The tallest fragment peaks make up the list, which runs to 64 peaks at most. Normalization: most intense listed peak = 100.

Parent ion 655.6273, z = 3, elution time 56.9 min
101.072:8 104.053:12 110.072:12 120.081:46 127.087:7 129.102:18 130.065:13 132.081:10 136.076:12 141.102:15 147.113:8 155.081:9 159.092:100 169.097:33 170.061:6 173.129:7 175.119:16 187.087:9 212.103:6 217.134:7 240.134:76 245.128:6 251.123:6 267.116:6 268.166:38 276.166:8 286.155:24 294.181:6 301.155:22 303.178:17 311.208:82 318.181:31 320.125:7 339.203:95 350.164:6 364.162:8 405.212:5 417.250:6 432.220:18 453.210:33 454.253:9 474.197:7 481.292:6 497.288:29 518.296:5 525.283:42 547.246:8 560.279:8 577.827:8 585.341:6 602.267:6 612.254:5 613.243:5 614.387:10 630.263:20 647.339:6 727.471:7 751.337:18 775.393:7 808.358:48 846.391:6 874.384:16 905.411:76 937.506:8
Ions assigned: 101.072 immonium Q, 110.072 immonium H, 120.081 immonium F, 159.092 immonium W, 175.119 y1, 212.103 int PGG, 303.178 y2, 320.125 int GFD, 364.162 b7²⁺, 432.220 y3, 453.210 y8²⁺, 474.197 int PGGFD, 547.246 y4, 602.267 a6, 612.254 b6-H2O, 630.263 b6, 751.337 y6, 808.358 y7, 846.391 a8, 874.384 b8, 905.411 y8
Matches:
  GSHSNFPFWPGGFDEQR [confident, 99%]
Bond coverage: 10 of 16 | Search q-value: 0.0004 | Precursor neutral mass: 1963.860 Da | Residues the ladder does not order: G1-F6, G12-F13

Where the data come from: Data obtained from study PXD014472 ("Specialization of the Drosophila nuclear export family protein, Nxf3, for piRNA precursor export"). The biological source of the sample is Drosophila melanogaster. Sample details: strain: w1118; material: ovary; genotype: wild type (control); time: 3-5 days old; treatment: Nxf3 immunoprecipitation; extract: anti-Nxf3 immunoprecipitate, on-bead trypsin digest. Cleavage enzyme: trypsin. Mass spectrometer: Q Exactive HF. Fragmentation method: HCD.